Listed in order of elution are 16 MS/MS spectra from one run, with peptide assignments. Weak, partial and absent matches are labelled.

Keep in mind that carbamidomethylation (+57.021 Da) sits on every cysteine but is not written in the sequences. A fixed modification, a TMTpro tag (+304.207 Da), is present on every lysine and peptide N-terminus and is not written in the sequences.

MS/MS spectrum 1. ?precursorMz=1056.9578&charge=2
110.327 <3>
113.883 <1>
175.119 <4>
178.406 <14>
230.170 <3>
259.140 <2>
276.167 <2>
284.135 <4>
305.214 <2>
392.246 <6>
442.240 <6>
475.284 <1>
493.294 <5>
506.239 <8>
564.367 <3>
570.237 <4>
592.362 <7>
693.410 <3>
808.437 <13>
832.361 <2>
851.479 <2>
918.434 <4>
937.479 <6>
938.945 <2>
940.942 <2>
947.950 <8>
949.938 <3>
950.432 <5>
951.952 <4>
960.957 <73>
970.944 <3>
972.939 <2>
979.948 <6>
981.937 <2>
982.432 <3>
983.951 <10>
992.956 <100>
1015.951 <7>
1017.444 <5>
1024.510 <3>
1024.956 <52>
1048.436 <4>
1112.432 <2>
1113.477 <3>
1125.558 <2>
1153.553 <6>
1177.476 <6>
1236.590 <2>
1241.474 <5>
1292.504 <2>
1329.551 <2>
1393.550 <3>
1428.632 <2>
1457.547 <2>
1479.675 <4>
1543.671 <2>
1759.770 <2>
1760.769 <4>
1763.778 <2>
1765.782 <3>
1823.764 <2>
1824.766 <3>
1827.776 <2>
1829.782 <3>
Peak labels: 175.119 is y1, 276.167 is y2, 570.237 is y4, 392.246 is b1, 493.294 is b2, 592.362 is b3, 693.410 is b4, 808.437 is b5, 937.479 is b6, 1024.510 is b7, 1153.553 is b8, 1543.671 is b11, 259.140 is y2-17, 1112.432 is y9-64, 1241.474 is y10-64, 1457.547 is y12-64, 475.284 is b2-18, 1236.590 is b9-64, 1479.675 is b11-64, 564.367 is a3, 1125.558 is a8, 1024.956 is parent-64(2+), 1048.436 is parent-17(2+), 305.214 is tag ion
Peptide: STVTDESEM[Oxidation]QDMM[Dioxidation]TR
Match probability: 0.45
Close rivals: STVTDESEM[Oxidation]QDM[Dioxidation]MTR (0.40)
Positional isomers that this scan does not fully resolve.

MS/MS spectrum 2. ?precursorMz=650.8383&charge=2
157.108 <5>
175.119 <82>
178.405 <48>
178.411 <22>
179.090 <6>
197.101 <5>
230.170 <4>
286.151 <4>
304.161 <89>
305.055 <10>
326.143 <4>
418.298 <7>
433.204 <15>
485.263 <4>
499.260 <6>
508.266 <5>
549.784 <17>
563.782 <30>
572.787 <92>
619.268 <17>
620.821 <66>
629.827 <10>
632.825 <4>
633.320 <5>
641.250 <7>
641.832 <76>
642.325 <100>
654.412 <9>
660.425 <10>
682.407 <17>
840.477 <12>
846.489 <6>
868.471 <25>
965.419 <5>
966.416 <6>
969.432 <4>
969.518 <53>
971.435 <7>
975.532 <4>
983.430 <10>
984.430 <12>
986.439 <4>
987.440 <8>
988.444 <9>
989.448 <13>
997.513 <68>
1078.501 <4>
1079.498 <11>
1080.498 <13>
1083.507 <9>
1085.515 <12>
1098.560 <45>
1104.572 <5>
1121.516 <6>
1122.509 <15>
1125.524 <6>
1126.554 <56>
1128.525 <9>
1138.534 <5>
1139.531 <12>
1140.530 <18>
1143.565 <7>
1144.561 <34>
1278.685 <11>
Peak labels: 175.119 is y1, 304.161 is y2, 433.204 is y3, 641.250 is y5, 418.298 is b1, 660.425 is b3, 868.471 is b5, 997.513 is b6, 1126.554 is b7, 157.108 is y1-18, 286.151 is y2-18, 840.477 is a5, 969.518 is a6, 1098.560 is a7, 641.832 is parent-18(2+), 642.325 is parent-17(2+)
Peptide: LLEGEEER and a sodium ion in place of a proton (+21.982 Da), position not fixed by the fragments
Match probability: 0.90

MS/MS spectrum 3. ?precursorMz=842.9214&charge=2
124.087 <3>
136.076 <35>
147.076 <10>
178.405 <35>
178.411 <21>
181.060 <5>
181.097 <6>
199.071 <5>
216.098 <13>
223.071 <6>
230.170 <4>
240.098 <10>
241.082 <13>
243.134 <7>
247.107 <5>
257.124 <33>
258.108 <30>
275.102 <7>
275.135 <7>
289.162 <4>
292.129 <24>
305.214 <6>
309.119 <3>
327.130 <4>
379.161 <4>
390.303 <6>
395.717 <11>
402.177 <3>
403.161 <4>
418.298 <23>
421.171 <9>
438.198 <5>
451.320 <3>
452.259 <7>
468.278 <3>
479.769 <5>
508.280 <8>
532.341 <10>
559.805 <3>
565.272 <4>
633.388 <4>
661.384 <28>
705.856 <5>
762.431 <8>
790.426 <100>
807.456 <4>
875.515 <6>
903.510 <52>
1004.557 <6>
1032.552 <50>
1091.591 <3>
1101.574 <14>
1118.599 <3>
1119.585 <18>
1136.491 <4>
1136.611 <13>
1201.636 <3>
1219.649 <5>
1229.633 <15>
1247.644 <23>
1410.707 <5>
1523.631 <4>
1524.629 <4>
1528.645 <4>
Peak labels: 147.076 is y1, 275.135 is y2, 438.198 is y3, 418.298 is b1, 532.341 is b2, 661.384 is b3, 790.426 is b4, 903.510 is b5, 1032.552 is b6, 1119.585 is b7, 1247.644 is b8, 1410.707 is b9, 257.124 is y2-18, 258.108 is y2-17, 421.171 is y3-17, 1101.574 is b7-18, 1229.633 is b8-18, 390.303 is a1, 633.388 is a3, 762.431 is a4, 875.515 is a5, 1004.557 is a6, 1091.591 is a7, 1219.649 is a8, 216.098 is internal SQ, 243.134 is internal EL, 292.129 is internal QY, 379.161 is internal SQY, 136.076 is immonium Y, 305.214 is tag ion
Peptide: INEELESQYQQ
Match probability: 0.99

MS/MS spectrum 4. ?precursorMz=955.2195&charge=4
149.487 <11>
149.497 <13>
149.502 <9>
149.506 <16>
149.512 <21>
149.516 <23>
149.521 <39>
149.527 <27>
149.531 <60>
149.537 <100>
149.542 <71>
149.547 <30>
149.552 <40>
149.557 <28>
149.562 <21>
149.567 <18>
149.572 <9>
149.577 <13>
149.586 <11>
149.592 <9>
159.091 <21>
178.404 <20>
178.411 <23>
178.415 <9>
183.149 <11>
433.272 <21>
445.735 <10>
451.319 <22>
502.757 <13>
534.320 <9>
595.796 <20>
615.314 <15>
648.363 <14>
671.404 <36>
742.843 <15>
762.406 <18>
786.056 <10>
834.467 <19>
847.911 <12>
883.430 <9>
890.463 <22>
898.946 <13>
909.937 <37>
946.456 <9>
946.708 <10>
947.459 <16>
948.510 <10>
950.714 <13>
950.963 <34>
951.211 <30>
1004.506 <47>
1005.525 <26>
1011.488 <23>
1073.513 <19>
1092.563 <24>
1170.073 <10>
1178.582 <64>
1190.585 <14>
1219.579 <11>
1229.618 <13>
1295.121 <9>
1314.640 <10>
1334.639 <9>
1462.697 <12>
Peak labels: 451.319 is y1, 671.404 is y3, 834.467 is y4, 948.510 is y5, 1005.525 is y6, 1092.563 is y7, 1229.618 is y8, 615.314 is y8(2+), 909.937 is y14(2+), 1073.513 is y17(2+), 1178.582 is y19(2+), 786.056 is y19(3+), 1314.640 is y22(2+), 433.272 is b1, 534.320 is b2, 648.363 is b3, 762.406 is b4, 890.463 is b5, 1004.506 is b6, 1190.585 is b7, 1334.639 is b9, 1462.697 is b10, 1170.073 is y19-17(2+), 950.714 is parent-18(4+), 950.963 is parent-17(4+), 159.091 is immonium W, 951.211 is parent-17(4+) 13C
Peptide: QTNNQNWGSQPIAQQPLQGGDHSGNYGYK with a sodium ion in place of a proton (+21.982 Da) (unlocalised)
Match probability: 0.90

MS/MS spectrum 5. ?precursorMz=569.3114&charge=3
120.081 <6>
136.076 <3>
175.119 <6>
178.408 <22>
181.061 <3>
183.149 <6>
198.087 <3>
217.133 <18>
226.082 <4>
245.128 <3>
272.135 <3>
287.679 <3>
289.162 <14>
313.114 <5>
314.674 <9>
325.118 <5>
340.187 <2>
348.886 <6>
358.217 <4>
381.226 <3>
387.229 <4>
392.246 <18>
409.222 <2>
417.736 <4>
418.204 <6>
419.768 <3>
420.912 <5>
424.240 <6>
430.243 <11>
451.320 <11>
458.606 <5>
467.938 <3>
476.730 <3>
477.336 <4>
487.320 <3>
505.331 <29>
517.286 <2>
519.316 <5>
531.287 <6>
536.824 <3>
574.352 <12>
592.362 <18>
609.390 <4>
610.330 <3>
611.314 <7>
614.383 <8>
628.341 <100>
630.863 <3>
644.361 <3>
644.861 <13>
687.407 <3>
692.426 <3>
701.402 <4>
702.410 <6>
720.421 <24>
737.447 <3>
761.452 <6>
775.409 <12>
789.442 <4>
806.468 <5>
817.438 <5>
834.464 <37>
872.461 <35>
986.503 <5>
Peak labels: 175.119 is y1, 289.162 is y2, 418.204 is y3, 531.287 is y4, 628.341 is y5, 314.674 is y5(2+), 775.409 is y6, 872.461 is y7, 986.503 is y8, 392.246 is b1, 505.331 is b2, 592.362 is b3, 720.421 is b4, 834.464 is b5, 272.135 is y2-17, 610.330 is y5-18, 611.314 is y5-17, 487.320 is b2-18, 574.352 is b3-18, 702.410 is b4-18, 817.438 is b5-17, 477.336 is a2, 692.426 is a4, 806.468 is a5, 217.133 is internal PF-28, 245.128 is internal PF, 340.187 is internal PIE, 120.081 is immonium F
Peptide: SISQNPFPIENR
Match probability: 0.99

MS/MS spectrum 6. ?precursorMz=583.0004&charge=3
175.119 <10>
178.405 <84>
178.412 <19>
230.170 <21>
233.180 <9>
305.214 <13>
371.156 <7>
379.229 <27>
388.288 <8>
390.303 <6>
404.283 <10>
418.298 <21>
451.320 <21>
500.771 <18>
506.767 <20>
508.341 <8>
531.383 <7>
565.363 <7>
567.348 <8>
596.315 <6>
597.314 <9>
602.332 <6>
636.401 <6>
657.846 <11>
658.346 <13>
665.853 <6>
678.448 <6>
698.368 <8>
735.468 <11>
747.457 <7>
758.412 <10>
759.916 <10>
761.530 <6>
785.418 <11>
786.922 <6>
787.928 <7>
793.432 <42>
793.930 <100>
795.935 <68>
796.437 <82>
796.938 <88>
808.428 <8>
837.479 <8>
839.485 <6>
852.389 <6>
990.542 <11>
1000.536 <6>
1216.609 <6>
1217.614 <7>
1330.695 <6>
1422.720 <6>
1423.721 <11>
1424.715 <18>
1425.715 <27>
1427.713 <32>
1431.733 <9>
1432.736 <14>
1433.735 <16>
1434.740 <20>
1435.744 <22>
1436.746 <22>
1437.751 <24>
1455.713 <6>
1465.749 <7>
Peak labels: 451.320 is y1, 636.401 is y3, 735.468 is y4, 1000.536 is y7, 500.771 is y7(2+), 1216.609 is y9, 418.298 is b1, 531.383 is b2, 747.457 is b4, 390.303 is a1, 305.214 is tag ion, 1217.614 is y9 13C
Peptide: LLSEGADVNAK plus a sodium ion in place of a proton (+21.982 Da), site not determined
Match probability: 0.40
Close rivals: none of these (0.60)

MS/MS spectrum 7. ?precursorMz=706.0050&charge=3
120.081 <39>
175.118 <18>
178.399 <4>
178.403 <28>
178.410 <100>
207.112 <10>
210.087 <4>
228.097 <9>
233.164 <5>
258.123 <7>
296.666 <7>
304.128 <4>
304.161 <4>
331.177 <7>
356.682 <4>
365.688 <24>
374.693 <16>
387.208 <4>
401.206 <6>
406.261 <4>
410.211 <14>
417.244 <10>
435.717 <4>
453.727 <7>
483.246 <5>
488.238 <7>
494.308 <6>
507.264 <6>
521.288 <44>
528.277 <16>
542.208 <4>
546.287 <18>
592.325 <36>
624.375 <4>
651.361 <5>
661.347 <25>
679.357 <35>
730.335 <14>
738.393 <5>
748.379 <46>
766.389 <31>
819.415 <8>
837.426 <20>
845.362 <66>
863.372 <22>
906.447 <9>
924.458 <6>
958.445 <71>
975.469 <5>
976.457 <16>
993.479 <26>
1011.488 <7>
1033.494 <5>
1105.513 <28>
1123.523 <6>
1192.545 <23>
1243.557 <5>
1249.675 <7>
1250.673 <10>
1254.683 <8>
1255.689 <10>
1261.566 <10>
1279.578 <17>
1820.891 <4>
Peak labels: 175.118 is y1, 304.161 is y2, 417.244 is y3, 546.287 is y4, 730.335 is y6, 845.362 is y7, 958.445 is y8, 1105.513 is y9, 1192.545 is y10, 1279.578 is y11, 406.261 is b1, 521.288 is b2, 592.325 is b3, 679.357 is b4, 766.389 is b5, 837.426 is b6, 924.458 is b7, 1011.488 is b8, 528.277 is y4-18, 1261.566 is y11-18, 661.347 is b4-18, 748.379 is b5-18, 819.415 is b6-18, 906.447 is b7-18, 993.479 is b8-18, 651.361 is a4, 738.393 is a5, 120.081 is immonium F
Peptide: TDASSASSFLDS[Dehydrated]DELER
Match probability: 0.40
Close rivals: TDASSASSFLDSD[Dehydrated]ELER (0.40); none of these (0.20)
Positional isomers that this scan does not fully resolve.

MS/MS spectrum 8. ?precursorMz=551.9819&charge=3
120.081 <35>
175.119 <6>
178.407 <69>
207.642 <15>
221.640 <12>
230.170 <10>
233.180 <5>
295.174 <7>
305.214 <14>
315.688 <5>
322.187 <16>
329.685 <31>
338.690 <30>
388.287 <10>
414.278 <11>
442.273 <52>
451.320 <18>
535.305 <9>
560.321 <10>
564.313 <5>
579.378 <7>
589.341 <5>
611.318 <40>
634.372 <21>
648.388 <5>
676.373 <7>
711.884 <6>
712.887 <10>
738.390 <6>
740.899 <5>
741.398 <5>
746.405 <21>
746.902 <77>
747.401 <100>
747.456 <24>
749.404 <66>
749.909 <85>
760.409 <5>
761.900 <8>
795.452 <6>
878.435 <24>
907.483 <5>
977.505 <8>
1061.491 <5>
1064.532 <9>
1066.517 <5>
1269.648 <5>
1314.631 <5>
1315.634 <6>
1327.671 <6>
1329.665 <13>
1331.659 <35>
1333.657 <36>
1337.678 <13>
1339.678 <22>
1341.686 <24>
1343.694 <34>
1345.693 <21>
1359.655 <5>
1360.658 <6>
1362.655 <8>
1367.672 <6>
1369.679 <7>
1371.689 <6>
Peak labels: 451.320 is y1, 760.409 is y4, 907.483 is y5, 560.321 is y7(2+), 535.305 is b2, 648.388 is b3, 747.456 is b4, 120.081 is immonium F, 305.214 is tag ion
Peptide: TEIVFTGEK + a sodium ion in place of a proton (+21.982 Da) (site open)
Match probability: 0.40
Close rivals: none of these (0.60)

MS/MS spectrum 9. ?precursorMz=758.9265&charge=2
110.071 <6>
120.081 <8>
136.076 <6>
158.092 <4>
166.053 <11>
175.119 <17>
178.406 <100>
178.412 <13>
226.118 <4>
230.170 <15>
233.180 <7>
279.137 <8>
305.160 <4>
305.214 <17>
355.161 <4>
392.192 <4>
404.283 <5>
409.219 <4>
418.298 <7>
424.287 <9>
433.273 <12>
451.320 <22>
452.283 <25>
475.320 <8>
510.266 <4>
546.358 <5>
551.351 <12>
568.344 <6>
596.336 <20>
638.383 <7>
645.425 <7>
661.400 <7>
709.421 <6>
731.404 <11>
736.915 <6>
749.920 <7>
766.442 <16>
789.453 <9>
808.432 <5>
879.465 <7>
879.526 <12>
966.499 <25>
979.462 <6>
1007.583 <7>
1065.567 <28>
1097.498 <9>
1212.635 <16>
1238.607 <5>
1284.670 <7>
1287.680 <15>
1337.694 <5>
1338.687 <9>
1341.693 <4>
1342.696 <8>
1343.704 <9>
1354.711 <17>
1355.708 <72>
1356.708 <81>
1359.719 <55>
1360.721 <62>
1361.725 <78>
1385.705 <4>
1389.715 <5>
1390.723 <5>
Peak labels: 175.119 is y1, 409.219 is y3, 510.266 is y4, 808.432 is y7, 879.465 is y8, 966.499 is y9, 1065.567 is y10, 452.283 is b1, 551.351 is b2, 638.383 is b3, 709.421 is b4, 766.442 is b5, 879.526 is b6, 1007.583 is b7, 158.092 is y1-17, 305.160 is y2-17, 392.192 is y3-17, 424.287 is a1, 749.920 is parent-18(2+), 120.081 is immonium F, 305.214 is tag ion
Peptide: FVSAGIQTSFR
Match probability: 0.99

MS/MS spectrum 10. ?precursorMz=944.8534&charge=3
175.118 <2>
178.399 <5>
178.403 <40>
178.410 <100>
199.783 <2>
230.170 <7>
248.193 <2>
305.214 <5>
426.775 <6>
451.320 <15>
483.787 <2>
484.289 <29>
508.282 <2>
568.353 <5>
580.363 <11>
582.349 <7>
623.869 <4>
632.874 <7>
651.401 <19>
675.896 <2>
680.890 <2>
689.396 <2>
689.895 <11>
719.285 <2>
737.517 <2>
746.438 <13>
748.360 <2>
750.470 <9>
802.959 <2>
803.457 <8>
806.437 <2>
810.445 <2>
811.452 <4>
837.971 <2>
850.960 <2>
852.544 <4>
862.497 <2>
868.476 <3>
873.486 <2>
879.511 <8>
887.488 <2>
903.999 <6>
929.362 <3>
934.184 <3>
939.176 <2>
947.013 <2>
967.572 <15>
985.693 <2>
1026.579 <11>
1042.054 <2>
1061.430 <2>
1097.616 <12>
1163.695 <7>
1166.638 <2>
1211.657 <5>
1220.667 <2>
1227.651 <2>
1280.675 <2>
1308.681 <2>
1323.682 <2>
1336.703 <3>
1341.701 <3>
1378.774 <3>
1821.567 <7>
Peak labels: no assignments
Peptide: not identified

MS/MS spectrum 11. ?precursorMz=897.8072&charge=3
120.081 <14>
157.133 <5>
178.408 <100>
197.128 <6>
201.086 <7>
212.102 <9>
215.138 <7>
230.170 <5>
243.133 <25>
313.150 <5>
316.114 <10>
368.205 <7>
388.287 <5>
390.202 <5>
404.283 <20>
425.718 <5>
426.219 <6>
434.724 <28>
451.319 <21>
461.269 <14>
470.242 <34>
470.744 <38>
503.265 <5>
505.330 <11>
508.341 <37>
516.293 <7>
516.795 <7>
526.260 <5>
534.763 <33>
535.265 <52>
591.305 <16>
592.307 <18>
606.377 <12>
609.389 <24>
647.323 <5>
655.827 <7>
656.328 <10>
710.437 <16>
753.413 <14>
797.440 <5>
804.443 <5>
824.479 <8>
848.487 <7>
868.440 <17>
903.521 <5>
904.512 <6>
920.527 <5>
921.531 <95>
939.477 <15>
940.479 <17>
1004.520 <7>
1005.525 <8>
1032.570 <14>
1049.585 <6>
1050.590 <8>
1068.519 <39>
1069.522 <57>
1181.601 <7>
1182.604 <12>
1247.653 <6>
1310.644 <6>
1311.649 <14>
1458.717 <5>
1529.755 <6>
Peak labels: 451.319 is y1, 508.341 is y2, 609.389 is y3, 710.437 is y4, 824.479 is y5, 921.531 is y6, 461.269 is y6(2+), 404.283 is b1, 505.330 is b2, 606.377 is b3, 753.413 is b4, 868.440 is b5, 939.477 is b6, 1068.519 is b7, 1181.601 is b8, 1310.644 is b9, 903.521 is y6-18, 904.512 is y6-17, 1032.570 is y7-18, 804.443 is b5-64, 1004.520 is b7-64, 313.150 is internal PNT, 316.114 is internal DAE, 390.202 is internal LEF, 120.081 is immonium F, 940.479 is b6 13C, 1005.525 is b7-64 13C
Peptide: VTTM[Oxidation]DAELEFAIQ[Deamidated]PNTTGK
Match probability: 0.60
Close rivals: VTTM[Oxidation]DAELEFAIQPNTTGK at M+1 (0.05); none of these (0.35)
A deamidated peptide is hard to tell from a heavier isotope of the unmodified one.

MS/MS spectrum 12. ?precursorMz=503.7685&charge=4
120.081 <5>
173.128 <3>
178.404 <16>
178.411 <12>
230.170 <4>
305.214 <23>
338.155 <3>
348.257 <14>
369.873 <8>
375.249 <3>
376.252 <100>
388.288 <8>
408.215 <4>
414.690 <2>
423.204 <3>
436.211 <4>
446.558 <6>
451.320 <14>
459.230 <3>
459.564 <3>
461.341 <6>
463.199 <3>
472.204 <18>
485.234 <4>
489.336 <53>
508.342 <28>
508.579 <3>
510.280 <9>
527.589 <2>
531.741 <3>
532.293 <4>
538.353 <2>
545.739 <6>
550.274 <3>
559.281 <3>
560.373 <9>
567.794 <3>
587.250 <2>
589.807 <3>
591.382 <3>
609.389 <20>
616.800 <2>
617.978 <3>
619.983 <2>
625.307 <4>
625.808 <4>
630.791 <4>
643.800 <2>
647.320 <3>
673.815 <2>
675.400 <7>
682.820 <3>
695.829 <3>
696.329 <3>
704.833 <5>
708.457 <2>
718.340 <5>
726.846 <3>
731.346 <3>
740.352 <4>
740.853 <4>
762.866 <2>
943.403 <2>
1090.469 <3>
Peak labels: 451.320 is y1, 508.342 is y2, 609.389 is y3, 708.457 is y4, 726.846 is y10(2+), 376.252 is b1, 489.336 is b2, 560.373 is b3, 675.400 is b4, 943.403 is b6, 1090.469 is b7, 591.382 is y3-18, 718.340 is y10-17(2+), 348.257 is a1, 461.341 is a2, 120.081 is immonium F, 305.214 is tag ion
Peptide: ALADDDFLTVTGK and a calcium ion in place of two protons (+37.947 Da), position not fixed by the fragments
Match probability: 0.90

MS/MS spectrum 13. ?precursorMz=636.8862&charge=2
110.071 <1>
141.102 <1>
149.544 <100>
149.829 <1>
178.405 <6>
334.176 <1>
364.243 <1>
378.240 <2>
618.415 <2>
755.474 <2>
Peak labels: 334.176 is y3, 618.415 is b3, 755.474 is b4, 378.240 is b4(2+), 110.071 is immonium H
Peptide: ILSHIAPAF
Match probability: 0.80
Close rivals: none of these (0.20)

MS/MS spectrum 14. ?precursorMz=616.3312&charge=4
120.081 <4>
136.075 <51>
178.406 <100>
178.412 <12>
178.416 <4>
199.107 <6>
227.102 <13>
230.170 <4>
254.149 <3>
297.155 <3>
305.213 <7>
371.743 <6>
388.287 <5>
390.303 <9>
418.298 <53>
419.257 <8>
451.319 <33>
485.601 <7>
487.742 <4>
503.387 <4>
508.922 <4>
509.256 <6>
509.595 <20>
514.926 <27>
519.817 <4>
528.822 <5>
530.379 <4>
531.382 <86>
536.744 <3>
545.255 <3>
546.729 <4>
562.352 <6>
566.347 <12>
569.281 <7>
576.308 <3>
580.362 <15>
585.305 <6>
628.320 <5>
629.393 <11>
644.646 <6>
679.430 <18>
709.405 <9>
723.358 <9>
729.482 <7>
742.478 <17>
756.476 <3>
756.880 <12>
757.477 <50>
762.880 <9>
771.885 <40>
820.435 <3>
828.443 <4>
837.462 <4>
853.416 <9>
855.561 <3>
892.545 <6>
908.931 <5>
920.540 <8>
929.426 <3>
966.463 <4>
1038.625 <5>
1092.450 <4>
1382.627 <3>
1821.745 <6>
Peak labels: 451.319 is y1, 580.362 is y2, 709.405 is y3, 837.462 is y4, 545.255 is y6(2+), 723.358 is y10(2+), 771.885 is y11(2+), 853.416 is y12(2+), 966.463 is y14(2+), 418.298 is b1, 531.382 is b2, 757.477 is b4, 920.540 is b5, 562.352 is y2-18, 820.435 is y4-17, 536.744 is y6-17(2+), 762.880 is y11-18(2+), 908.931 is y13-18(2+), 390.303 is a1, 503.387 is a2, 729.482 is a4, 892.545 is a5, 199.107 is internal PE-28, 227.102 is internal PE, 254.149 is internal PGV, 136.075 is immonium Y, 305.213 is tag ion
Peptide: LLPEYPGVLSDVQEEK with a calcium ion in place of two protons (+37.947 Da) (unlocalised)
Match probability: 0.90

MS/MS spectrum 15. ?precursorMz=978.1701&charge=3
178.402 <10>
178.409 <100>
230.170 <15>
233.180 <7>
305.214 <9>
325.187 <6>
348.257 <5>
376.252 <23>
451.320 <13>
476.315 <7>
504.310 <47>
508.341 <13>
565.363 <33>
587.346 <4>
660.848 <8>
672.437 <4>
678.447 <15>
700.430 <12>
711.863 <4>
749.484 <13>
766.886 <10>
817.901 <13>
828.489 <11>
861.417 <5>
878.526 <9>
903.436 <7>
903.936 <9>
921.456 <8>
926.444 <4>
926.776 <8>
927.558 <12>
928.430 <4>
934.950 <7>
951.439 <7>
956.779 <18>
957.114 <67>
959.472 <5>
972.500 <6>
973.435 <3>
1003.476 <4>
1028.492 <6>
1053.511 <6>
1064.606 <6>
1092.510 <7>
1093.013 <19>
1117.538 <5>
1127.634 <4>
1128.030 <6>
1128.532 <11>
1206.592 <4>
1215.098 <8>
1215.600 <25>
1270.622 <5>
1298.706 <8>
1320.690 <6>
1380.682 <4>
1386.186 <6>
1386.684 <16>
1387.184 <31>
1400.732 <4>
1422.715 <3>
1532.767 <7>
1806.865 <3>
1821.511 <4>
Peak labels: no assignments
Peptide: no reliable match

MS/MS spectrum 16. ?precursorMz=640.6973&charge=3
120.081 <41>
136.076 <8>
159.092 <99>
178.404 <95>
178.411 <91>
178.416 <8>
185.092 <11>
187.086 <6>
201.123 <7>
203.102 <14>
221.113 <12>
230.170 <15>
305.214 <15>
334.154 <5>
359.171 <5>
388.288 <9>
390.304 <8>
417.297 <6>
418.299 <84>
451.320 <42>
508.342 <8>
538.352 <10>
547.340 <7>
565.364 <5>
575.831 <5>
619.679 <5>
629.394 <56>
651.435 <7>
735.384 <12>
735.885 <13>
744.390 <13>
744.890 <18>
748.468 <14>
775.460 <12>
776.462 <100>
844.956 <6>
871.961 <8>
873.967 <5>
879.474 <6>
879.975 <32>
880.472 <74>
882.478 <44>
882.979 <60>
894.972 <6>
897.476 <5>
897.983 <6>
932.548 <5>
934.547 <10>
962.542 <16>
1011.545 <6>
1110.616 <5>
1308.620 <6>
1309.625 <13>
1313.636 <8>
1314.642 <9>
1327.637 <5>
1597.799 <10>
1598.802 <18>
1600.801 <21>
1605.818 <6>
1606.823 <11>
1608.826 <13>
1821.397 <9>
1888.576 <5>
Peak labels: no assignments
Peptide: unknown

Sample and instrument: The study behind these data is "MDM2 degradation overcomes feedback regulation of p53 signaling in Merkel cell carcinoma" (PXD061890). Species of origin: Homo sapiens. The study tests whether degrading MDM2 (KTX-049, KT-253) activates p53 more potently than inhibiting it (DS-3032) in Merkel cell carcinoma. In this dataset, virus-positive MCC cell lines MKL-1 and WaGa were treated in triplicate with DMSO, KTX-049 or DS-3032 for 1 or 24 h. Their proteomes were profiled by TMT multiplexing, with each run being one fraction of a cell-line plex. The peptides result from digestion with trypsin. Fragmentation was carried out by HCD, with Orbitrap Fusion Lumos as the instrument.